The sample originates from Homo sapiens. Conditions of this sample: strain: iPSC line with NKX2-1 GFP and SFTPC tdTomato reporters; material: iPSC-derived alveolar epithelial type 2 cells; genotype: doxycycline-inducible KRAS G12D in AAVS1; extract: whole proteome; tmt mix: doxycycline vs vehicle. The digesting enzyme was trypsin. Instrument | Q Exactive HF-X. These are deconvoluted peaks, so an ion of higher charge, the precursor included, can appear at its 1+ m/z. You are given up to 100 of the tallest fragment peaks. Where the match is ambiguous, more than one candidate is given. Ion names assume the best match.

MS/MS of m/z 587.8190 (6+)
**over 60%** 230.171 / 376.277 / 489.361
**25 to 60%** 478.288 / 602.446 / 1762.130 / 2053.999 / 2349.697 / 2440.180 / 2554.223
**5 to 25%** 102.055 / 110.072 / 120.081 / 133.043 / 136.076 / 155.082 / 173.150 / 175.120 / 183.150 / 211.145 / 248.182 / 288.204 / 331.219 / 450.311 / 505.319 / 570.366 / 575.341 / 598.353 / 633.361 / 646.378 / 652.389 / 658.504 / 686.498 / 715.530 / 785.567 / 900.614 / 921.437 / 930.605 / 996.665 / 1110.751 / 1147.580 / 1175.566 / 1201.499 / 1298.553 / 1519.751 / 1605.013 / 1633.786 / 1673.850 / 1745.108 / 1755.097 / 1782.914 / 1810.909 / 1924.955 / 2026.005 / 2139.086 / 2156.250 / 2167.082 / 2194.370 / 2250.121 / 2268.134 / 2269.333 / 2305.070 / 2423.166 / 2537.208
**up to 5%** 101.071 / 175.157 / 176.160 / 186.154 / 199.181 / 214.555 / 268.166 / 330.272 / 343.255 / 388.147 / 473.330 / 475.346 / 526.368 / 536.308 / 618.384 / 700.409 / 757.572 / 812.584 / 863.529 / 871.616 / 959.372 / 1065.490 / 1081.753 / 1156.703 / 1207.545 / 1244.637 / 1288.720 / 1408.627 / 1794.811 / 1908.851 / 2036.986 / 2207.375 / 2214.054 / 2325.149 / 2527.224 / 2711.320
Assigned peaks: y1 +K[TMT6plex] at 376.277, y2 +L at 489.361, y3 +I at 602.446, y4 +L at 715.530, y5 +P at 812.584, b1 +[TMT6plex]-T at 331.219, b2 +F at 478.288, b3 +P at 575.341, b4 +A at 646.378, b6 +C[Carbamidomethyl]D at 921.437, b8 +GS at 1065.490, b11 +HNK[TMT6plex] at 1673.850, b12 +H at 1810.909, b13 +N at 1924.955, b14 +E at 2053.999, b15 +L at 2167.082, b16 +T at 2268.134, b17 +G at 2325.149, b18 +D at 2440.180, b19 +N at 2554.223, b14-NH3 at 2036.986, b16-H2O at 2250.121, b18-NH3 at 2423.166, b19-NH3 at 2537.208, a4 at 618.384, a12 at 1782.914, a14 at 2026.005, a15 at 2139.086, GP internal at 155.082, PL-CO internal at 183.150, PL internal at 211.145, GPL internal at 268.166, TGDN internal at 388.147, immonium E at 102.055, immonium H at 110.072, immonium F at 120.081, immonium C(cam) at 133.043, whole tag at 230.171
Match: [TMT6plex]-TFPAC[Carbamidomethyl]DGSHNK[TMT6plex]HNELTGDNVGPLILK[TMT6plex] (99%)
PTMs: a TMT 6/10/11-plex tag on the N-terminus, carbamidomethylation on C5, a TMT 6/10/11-plex tag on K11 and a TMT 6/10/11-plex tag on K26 | Calculated monoisotopic mass: 3520.8705 Da | Matched intensity: 62% | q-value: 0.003 | Stretches of unproven order: C5-D6, G7-S8, H9-K11, V20-G21